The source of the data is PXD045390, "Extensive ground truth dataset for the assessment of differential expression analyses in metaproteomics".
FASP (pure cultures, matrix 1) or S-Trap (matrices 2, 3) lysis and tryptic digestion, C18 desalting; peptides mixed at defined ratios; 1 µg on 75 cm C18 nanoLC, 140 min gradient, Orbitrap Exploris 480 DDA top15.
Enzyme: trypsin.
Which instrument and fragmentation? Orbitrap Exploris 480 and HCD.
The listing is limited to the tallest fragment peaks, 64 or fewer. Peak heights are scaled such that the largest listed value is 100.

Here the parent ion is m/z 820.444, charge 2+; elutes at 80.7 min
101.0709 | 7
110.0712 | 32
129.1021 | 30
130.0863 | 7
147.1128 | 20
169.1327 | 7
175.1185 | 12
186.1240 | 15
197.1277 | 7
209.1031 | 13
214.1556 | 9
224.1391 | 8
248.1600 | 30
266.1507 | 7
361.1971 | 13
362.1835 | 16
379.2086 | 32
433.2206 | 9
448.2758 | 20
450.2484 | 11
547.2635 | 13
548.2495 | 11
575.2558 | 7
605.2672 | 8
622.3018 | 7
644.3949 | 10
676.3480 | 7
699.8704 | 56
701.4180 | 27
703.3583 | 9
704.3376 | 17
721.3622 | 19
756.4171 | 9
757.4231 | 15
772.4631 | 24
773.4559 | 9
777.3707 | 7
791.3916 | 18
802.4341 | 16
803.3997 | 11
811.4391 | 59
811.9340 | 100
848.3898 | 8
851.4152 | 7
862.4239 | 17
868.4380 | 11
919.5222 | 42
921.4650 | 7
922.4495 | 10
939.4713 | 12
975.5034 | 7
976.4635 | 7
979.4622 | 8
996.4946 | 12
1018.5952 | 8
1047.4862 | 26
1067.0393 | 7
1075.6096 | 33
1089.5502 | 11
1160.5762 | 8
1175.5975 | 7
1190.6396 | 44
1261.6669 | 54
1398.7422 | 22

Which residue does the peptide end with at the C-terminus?
Residue: lysine (K).

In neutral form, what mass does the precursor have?
Mass (neutral) 1638.873 Da, computed as (m/z − 1.00728) × 2.

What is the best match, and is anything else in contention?
QLHADGVFAGPVSLTK [99%]

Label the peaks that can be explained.
  101.07 a1
  110.07 Imm-H
  129.10 y1-H2O
  130.09 y1-NH3
  147.11 y1
  169.13 int. PV-CO
  197.13 int. PV
  209.10 int. HA
  214.16 a2
  224.14 b2-H2O
  248.16 y2
  361.20 b3-H2O
  362.18 b3-NH3
  379.21 b3
  433.22 b4-NH3
  448.28 y4
  450.25 b4
  547.26 b5-H2O
  548.25 b5-NH3
  605.27 b6-NH3
  622.30 b6
  644.39 y6
  699.87 y14 2+
  701.42 y7
  703.36 b7-H2O
  704.34 b7-NH3
  721.36 b7
  756.42 y15 2+
  772.46 y8
  811.44 parent-H2O 2+
  811.93 parent-NH3 2+
  851.42 b8-NH3
  868.44 b8
  919.52 y9
  921.47 b9-H2O
  922.45 b9-NH3
  939.47 b9
  979.46 b10-NH3
  996.49 b10
  1018.60 y10
  1075.61 y11
  1175.60 b12-NH3
  1190.64 y12
  1261.67 y13
  1398.74 y14

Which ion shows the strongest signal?
The peak at m/z 811.9340 is the ion parent-NH3 2+, which here means the whole peptide after loss of ammonia.

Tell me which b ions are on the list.
b3, b4, b6, b7, b8, b9 and b10.

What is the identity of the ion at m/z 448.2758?
The peak at m/z 448.2758 is the ion y4, which here means the last 4 residues (SLTK), charge 1+.